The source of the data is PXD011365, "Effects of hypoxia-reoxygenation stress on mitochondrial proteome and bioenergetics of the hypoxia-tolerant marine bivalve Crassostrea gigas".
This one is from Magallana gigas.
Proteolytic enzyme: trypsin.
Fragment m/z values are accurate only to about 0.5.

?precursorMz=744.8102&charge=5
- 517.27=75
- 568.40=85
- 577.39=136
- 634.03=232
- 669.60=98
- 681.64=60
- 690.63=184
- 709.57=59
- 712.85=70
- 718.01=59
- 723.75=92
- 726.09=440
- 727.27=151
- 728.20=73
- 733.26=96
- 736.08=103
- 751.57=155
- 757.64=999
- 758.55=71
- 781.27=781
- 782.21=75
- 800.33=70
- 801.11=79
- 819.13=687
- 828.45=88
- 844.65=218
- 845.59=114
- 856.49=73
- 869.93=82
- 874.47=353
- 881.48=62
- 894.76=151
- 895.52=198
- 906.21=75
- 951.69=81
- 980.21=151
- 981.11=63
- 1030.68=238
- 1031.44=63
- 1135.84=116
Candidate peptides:
  IINAVDVANKDLLAPITGITSVPSFHKIESDLSNK | strong
PTMs: none
Calculated monoisotopic mass: 3719.0145 Da
Precursor error: +0.0 ppm
Explained intensity: 66%
Bonds covered: 10 of 34
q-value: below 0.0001
Residues the ladder does not order: I1-D11, P15-I16, I19-T20, V22-H26, K27-K35
Fragment matches:
  517.27 y9^2
  801.11 y14^2
  844.65 y15^2
  951.69 y17^2
  980.21 y18^2
  1030.68 y19^2
  1135.84 y21^2
  757.64 y21^3
  781.27 y22^3
  819.13 y23^3
  577.39 b11^2
  634.03 b12^2
  690.63 b13^2
  726.09 b14^2
  881.48 b17^2
  751.57 y13^2 or y21-18^3